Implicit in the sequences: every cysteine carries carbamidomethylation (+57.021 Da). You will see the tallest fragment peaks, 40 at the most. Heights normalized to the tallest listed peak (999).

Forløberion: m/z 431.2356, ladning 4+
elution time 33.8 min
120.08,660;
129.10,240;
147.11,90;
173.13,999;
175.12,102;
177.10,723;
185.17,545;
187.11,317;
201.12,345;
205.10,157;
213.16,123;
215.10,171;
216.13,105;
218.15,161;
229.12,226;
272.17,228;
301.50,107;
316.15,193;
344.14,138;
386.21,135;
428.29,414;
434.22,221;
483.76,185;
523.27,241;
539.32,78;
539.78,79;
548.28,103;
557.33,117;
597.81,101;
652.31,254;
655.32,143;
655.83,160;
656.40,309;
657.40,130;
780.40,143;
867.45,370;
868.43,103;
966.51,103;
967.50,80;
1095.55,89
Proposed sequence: VISLDVEVSKEHNPR
Assignment confidence: high, 99%
Modified residues: none
Calculated mass: 1720.9108 Da
Precursor mass error: +1.4 ppm
Explained intensity: 40%
Backbone bonds with an ion: 12 of 14
Precursor neutral mass: 1720.913 Da
Residues whose order the peaks leave open: V1-I2, S3-L4
Ions assigned:
  185.17 a2
  867.45 y7
  652.31 y5
  523.27 y4
  272.17 y2
  434.22 y7^2+
  316.15 internal-SLD
  483.76 y8^2+
  655.83 y11^2+ iso1
  655.32 y11^2+
  780.40 y6
  344.14 internal-DVE
  386.21 y3
  213.16 b2
  966.51 y8
  548.28 y9^2+
  175.12 y1
  597.81 y10^2+
  1095.55 y9
  539.78 y9-NH3^2+

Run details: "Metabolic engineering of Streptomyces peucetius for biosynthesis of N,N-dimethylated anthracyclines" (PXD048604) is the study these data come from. Source organism: Streptomyces peucetius subsp. caesius. Protein digestion was performed with trypsin. Run on Q Exactive HF, fragmented with HCD.